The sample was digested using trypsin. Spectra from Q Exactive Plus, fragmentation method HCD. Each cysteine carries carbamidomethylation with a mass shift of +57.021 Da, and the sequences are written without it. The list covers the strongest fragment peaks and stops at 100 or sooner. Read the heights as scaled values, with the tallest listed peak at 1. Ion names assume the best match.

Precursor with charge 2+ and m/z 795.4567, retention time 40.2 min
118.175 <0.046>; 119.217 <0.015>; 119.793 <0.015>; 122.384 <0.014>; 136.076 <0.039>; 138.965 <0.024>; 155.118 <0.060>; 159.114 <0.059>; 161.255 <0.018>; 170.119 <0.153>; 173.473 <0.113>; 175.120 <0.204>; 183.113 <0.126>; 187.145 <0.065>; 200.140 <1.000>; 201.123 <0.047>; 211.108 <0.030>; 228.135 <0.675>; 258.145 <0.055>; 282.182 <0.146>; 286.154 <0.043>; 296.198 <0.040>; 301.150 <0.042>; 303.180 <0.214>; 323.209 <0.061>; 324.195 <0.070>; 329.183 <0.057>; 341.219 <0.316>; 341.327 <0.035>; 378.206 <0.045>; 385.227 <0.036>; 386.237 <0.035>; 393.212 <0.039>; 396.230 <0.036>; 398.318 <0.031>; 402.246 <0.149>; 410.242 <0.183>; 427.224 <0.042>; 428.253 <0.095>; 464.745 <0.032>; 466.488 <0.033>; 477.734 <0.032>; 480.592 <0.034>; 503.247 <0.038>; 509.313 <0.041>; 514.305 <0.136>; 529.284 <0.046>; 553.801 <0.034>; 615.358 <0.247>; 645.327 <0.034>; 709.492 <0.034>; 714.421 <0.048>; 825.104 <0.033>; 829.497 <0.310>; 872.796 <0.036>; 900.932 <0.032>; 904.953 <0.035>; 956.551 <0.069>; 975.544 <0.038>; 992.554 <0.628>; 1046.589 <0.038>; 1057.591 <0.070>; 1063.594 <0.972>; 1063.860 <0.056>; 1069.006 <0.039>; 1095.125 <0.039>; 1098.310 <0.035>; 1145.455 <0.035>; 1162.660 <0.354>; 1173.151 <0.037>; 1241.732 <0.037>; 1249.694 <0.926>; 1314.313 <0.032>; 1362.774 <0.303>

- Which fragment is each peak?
  175.120	y1
303.180	y3
402.246	y4
615.358	y6
829.497	y7
992.554	y8
1063.594	y9
1162.660	y10
1249.694	y11
1362.774	y12
228.135	b2
341.219	b3
428.253	b4
975.544	b8
286.154	y3-NH3
211.108	b2-NH3
323.209	b3-H2O
324.195	b3-NH3
410.242	b4-H2O
509.313	b5-H2O
200.140	a2
183.113	internal LS-H2O
201.123	internal LS
258.145	internal SVA
329.183	internal K(hib)N
378.206	internal YK(hib)
136.076	Imm-Y

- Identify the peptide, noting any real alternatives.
  1) NLLSVAYK(hib)NVVGAR	very likely, 90%

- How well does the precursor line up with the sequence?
  The m/z calculates to 795.4541, so the error is +3.2 ppm.